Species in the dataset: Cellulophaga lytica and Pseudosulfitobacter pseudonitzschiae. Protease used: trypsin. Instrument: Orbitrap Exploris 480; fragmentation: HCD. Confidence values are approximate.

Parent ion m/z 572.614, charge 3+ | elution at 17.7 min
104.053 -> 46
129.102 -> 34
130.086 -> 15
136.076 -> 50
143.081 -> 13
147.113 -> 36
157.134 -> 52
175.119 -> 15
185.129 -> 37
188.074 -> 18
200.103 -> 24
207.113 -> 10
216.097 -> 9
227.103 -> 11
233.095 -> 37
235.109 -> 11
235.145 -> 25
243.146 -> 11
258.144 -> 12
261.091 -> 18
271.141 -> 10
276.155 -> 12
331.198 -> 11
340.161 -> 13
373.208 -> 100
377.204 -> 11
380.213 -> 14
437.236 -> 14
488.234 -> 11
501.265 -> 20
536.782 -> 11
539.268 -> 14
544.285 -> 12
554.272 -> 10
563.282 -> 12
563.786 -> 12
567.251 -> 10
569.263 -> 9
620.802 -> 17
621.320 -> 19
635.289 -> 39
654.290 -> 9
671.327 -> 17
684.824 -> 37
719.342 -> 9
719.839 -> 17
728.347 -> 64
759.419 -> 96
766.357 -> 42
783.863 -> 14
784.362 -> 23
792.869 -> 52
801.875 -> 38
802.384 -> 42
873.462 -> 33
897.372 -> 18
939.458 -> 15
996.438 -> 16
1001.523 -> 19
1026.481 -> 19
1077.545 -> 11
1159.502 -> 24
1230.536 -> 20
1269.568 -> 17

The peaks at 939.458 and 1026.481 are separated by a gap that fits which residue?
That is a gap of 87.023, so it matches serine (S) (residue mass 87.032).

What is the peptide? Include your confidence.
* IAYVDQSHSNIDPEK (0.99)

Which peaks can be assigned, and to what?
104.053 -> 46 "none"
129.102 -> 34 "y1-H2O"
130.086 -> 15 "y1-NH3"
136.076 -> 50 "Imm-Y"
143.081 -> 13 "none"
147.113 -> 36 "y1"
157.134 -> 52 "a2"
175.119 -> 15 "none"
185.129 -> 37 "b2"
188.074 -> 18 "none"
200.103 -> 24 "none"
207.113 -> 10 "internal AY-CO"
216.097 -> 9 "internal QS"
227.103 -> 11 "internal PE"
233.095 -> 37 "none"
235.109 -> 11 "internal AY"
235.145 -> 25 "none"
243.146 -> 11 "none"
258.144 -> 12 "y2-H2O"
261.091 -> 18 "none"
271.141 -> 10 "none"
276.155 -> 12 "y2"
331.198 -> 11 "none"
340.161 -> 13 "none"
373.208 -> 100 "y3"
377.204 -> 11 "none"
380.213 -> 14 "none"
437.236 -> 14 "none"
488.234 -> 11 "y4"
501.265 -> 20 "none"
536.782 -> 11 "none"
539.268 -> 14 "none"
544.285 -> 12 "none"
554.272 -> 10 "none"
563.282 -> 12 "none"
563.786 -> 12 "none"
567.251 -> 10 "none"
569.263 -> 9 "y10-NH3^2+"
620.802 -> 17 "none"
621.320 -> 19 "none"
635.289 -> 39 "y11^2+"
654.290 -> 9 "none"
671.327 -> 17 "none"
684.824 -> 37 "y12^2+"
719.342 -> 9 "none"
719.839 -> 17 "none"
728.347 -> 64 "none"
759.419 -> 96 "none"
766.357 -> 42 "y13^2+"
783.863 -> 14 "none"
784.362 -> 23 "none"
792.869 -> 52 "y14-H2O^2+"
801.875 -> 38 "y14^2+"
802.384 -> 42 "y7"
873.462 -> 33 "none"
897.372 -> 18 "none"
939.458 -> 15 "y8"
996.438 -> 16 "none"
1001.523 -> 19 "none"
1026.481 -> 19 "y9"
1077.545 -> 11 "none"
1159.502 -> 24 "none"
1230.536 -> 20 "none"
1269.568 -> 17 "y11"

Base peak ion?
m/z 373.208 represents y3, namely the last 3 residues (PEK), charge 1+.

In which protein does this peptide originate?
Energy-dependent translational throttle protein EttA (ettA, F0RAF7, Cellulophaga lytica), residues 397 to 411.